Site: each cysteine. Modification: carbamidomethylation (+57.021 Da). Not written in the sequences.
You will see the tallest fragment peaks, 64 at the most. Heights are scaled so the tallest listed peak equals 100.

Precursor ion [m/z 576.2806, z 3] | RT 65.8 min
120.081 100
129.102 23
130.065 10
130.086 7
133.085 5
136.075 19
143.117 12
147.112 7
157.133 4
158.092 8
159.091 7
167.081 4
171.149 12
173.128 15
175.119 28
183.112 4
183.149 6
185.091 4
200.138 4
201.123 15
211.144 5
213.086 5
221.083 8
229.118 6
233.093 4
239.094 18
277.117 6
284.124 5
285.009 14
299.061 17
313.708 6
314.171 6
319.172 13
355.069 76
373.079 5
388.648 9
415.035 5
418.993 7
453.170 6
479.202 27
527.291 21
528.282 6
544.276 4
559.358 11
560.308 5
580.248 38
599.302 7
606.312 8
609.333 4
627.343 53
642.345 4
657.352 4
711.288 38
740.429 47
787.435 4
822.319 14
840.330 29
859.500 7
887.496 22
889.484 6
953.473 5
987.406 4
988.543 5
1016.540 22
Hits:
- ERILDLFEMTCGSR - high, 99%
Monoisotopic mass: 1725.8178 Da
Bonds covered: 8 of 13
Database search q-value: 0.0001
Measured neutral mass: 1725.820 Da
Residues the ladder does not order: E1-D5, G12-S13
Labelled peaks:
mz,ion
175.119,y1
319.172,y3
479.202,y4
580.248,y5
711.288,y6
840.330,y7
987.406,y8
627.343,b5
740.429,b6
887.496,b7
1016.540,b8
158.092,y1-NH3
822.319,y7-H2O
609.333,b5-H2O
859.500,a7
988.543,a8
201.123,internal LD-CO
229.118,internal LD
233.093,internal MT
277.117,internal FE
120.081,Imm-F

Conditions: The sample under study is from Moorella thermoacetica ATCC 39073. Conditions of this sample: strain: ATCC 39073; material: spores; treatment: sporulation at 55 °C; medium: meat liver agar; extract: total spore protein extract. Enzyme used for proteolysis: trypsin. How were the spectra acquired? On Exactive Plus, using HCD.